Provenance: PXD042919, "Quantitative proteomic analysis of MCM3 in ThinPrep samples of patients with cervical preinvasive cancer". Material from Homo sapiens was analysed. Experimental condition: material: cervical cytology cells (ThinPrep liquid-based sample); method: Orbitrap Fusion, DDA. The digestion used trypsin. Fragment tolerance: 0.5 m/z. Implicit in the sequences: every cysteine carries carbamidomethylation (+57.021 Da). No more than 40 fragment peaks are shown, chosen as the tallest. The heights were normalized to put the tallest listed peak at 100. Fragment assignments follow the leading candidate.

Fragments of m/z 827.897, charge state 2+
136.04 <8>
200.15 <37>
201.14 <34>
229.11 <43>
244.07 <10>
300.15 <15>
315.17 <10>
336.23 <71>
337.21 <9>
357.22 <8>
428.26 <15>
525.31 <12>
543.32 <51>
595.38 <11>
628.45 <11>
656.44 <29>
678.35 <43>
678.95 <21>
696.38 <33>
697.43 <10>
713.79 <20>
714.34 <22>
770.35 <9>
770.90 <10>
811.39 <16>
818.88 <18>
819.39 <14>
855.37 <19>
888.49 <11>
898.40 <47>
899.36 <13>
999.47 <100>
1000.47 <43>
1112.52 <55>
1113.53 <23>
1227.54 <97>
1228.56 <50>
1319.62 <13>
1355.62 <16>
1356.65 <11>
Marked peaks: 229.11 b2, 300.15 b3, 336.23 y2, 428.26 b4, 525.31 b5-H2O, 543.32 b5, 595.38 y5, 628.45 a6, 656.44 b6, 678.35 y12^2 or y6-H2O, 696.38 y6, 697.43 y6 13C, 714.34 y13^2, 770.35 y14^2, 811.39 y7, 818.88 p-H2O^2, 898.40 y8, 899.36 y8 13C, 999.47 y9, 1000.47 y9 13C, 1112.52 y10, 1113.53 y10 13C, 1227.54 y11, 1228.56 y11 13C, 1319.62 b13, 1355.62 y12, 1356.65 y12 13C
Best hit: DLAKDITSDTSGDFR[+14.0157], 85%; or something else, 15%
Mods: methylation on R15 | Molecular formula: C69H111N19O28 | Monoisotopic mass: 1653.7846 Da | Share of listed intensity explained: 80% | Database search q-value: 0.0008 | Stretches of unproven order: S11-D13, F14-R15